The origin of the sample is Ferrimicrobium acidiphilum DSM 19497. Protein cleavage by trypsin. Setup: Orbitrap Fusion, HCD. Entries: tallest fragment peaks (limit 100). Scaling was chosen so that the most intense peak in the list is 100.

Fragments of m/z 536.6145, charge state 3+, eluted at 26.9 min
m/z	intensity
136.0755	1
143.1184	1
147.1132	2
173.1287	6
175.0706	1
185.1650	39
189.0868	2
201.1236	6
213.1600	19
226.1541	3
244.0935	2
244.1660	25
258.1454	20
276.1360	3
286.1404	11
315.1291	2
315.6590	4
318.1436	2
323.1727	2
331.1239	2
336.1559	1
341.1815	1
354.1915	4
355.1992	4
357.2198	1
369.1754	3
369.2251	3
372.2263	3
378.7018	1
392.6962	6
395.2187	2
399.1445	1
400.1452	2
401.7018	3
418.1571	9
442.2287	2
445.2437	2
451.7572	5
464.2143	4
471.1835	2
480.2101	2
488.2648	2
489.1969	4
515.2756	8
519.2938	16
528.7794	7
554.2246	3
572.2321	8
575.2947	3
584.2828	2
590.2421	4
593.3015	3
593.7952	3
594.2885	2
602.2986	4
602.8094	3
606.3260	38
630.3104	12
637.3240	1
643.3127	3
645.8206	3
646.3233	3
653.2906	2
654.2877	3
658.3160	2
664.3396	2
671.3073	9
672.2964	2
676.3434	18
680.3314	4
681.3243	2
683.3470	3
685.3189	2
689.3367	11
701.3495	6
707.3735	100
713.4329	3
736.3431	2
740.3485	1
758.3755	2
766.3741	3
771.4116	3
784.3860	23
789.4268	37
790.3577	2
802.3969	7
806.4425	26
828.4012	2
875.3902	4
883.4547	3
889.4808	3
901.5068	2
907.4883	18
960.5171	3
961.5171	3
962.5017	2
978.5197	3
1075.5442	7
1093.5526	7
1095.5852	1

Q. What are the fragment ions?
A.
| m/z | ion |
|---|---|
| 707.37 | y6 |
| 185.17 | a2 |
| 606.33 | y5 |
| 806.44 | y7 |
| 244.17 | y2 |
| 784.39 | b8-H2O |
| 213.16 | b2 |
| 907.49 | y8 |
| 519.29 | y4 |
| 630.31 | b6 |
| 689.34 | y13-H2O^2+ |
| 418.16 | int SSQD |
| 1093.55 | y10 |
| 1075.54 | y10-H2O |
| 802.40 | b8 |
| 173.13 | int IS-CO |
| 701.35 | b7 |
| 201.12 | int IS |
| 354.19 | y6^2+ |
| 464.21 | int TSFQ |
| 355.20 | y3-NH3 |
| 276.14 | int FQ |
| 978.52 | y9 |
| 646.32 | y12-H2O^2+ isotope |
| 372.23 | y3 |
| 883.45 | b9-H2O |
| 889.48 | y8-H2O |
| 226.15 | y2-H2O |
| 960.52 | y9-H2O |
| 645.82 | y12-H2O^2+ |
| 244.09 | int QD |
| 331.12 | int SQD |
| 147.11 | y1 |
| 318.14 | int TSF-H2O |
| 315.13 | int QDA |
| 189.09 | int TS |
| 445.24 | y8-H2O^2+ |
| 175.07 | int SS |
| 336.16 | int TSF |

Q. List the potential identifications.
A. VISSQDATVTSFQPK 99%

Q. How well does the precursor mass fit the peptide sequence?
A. Calculated m/z: 536.6140; error: +0.9 ppm.

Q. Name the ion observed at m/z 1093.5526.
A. The peak at m/z 1093.5526 is the ion y10, which here means the last 10 residues (DATVTSFQPK), charge 1+.